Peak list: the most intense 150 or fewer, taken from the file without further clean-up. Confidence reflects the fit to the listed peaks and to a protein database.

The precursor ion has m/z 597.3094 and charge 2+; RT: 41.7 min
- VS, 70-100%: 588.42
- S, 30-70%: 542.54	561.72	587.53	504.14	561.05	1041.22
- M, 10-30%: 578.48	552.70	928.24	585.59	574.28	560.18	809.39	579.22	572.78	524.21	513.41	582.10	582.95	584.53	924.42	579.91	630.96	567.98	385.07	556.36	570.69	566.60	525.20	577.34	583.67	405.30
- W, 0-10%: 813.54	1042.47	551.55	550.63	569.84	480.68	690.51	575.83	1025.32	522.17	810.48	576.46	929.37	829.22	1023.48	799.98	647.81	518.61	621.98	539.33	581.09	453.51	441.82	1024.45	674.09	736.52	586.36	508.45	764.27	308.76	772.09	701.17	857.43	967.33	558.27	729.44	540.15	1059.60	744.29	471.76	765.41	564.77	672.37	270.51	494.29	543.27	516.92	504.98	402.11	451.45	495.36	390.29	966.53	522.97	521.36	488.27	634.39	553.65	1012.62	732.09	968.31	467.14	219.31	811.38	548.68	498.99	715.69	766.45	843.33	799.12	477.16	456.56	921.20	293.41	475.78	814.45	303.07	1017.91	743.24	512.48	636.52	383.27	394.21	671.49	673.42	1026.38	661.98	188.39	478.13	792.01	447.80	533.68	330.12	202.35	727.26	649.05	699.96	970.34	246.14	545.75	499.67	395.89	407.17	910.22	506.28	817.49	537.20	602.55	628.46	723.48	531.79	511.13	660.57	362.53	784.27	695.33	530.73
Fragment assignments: 672.37 [y5], 809.39 [y6 +H], 405.30 [y6(2+)], 924.42 [y7 +D], 513.41 [y8(2+) +T], 561.72 [y9(2+) +P], 385.07 [b4], 522.17 [b5 +H], 829.22 [b7 +C[Carbamidomethyl]F], 928.24 [b8 +V], 1041.22 [b9 +L], 504.14 [b5-18 or y8-18(2+)], 588.42 [p-18(2+)], 810.48 [y6+i], 929.37 [b8+i]
Candidates, best first:
* APTDHC[Carbamidomethyl]FVLK[Label:13C(6)] (high, 99%)
Molecular formula: C47[13C]6H82N14O15S; Bonds covered: 8 of 9; Source protein: Amyloid beta A4 precursor protein-binding family B member 1-interacting protein (Apbb1ip, Q8R5A3); Residues: 379-388; Neutral mass: 1192.604 Da; Order not shown by the fragments: C6-F7

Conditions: The biological material was derived from Mus musculus. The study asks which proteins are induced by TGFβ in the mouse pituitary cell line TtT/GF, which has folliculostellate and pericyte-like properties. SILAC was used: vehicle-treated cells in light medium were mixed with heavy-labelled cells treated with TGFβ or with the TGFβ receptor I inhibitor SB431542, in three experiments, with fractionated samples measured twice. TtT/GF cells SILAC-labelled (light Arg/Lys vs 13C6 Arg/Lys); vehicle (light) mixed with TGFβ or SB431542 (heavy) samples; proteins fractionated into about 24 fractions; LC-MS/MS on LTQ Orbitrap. Digestion enzyme: trypsin. Instrument used: LTQ Orbitrap. Low-resolution MS/MS; allow 0.5 m/z on fragment masses.